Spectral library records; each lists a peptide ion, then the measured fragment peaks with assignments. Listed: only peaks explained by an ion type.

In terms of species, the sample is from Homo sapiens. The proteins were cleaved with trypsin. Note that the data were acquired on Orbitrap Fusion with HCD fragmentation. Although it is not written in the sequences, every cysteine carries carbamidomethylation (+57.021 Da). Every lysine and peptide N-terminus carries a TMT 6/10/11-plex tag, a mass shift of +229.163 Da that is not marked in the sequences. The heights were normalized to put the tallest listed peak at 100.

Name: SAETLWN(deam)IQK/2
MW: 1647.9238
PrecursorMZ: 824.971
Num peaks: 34
159.091 2 Imm-W
230.170 50 whole tag
289.207 4 a1+
317.202 13 b1+
360.244 4 a2+
376.276 33 y1+
388.239 11 b2+
486.323 2 y2-H2O+
487.307 2 y2-NH3+
489.287 8 a3+
504.334 28 y2+
517.282 26 b3+
590.336 4 a4+
600.320 2 b4-H2O+
617.418 100 y3+
618.331 30 b4+
703.417 10 a5+
713.404 8 b5-H2O+
715.421 5 y4-NH3+
731.413 51 b5+
732.448 51 y4+
815.967 17 prec-H2O++
889.497 9 a6+
917.494 27 b6+
918.522 33 y5+
1014.513 5 b7-H2O+
1031.615 10 y6+
1032.519 78 b7+
1132.655 12 y7+
1145.607 14 b8+
1244.680 2 y8-NH3+
1245.664 3 a9+
1273.660 9 b9+
1332.735 6 y9+
Posterior probability: 0.99

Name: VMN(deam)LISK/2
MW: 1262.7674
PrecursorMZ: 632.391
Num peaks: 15
104.053 7 Imm-M
230.170 100 whole tag
301.244 11 a1+
329.239 20 b1+
376.275 53 y1+
463.309 22 y2+
575.306 36 b3+
576.393 13 y3+
623.386 7 prec-H2O++
623.878 6 prec-NH3++
688.392 14 b4+
689.480 18 y4+
801.478 12 b5+
804.502 11 y5+
935.545 20 y6+
Posterior probability: 0.99

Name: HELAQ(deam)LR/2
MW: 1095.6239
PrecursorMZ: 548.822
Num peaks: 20
158.092 4 y1-NH3+
175.119 15 y1+
185.129 2 int(LA)
201.087 2 int(AQ(deam))
230.170 3 whole tag
271.176 6 y2-NH3+
288.203 34 y2+
314.171 3 int(ELA)
399.235 1 y3-H2O+
400.218 1 y3-NH3+
417.245 16 y3+
427.255 1 int(LAQ(deam)L)
470.272 1 y4-H2O+
471.253 2 y4-NH3+
478.266 13 b2-H2O+
488.283 73 y4+
496.276 6 b2+
584.340 3 y5-NH3+
601.367 100 y5+
609.360 1 b3+
Posterior probability: 0.98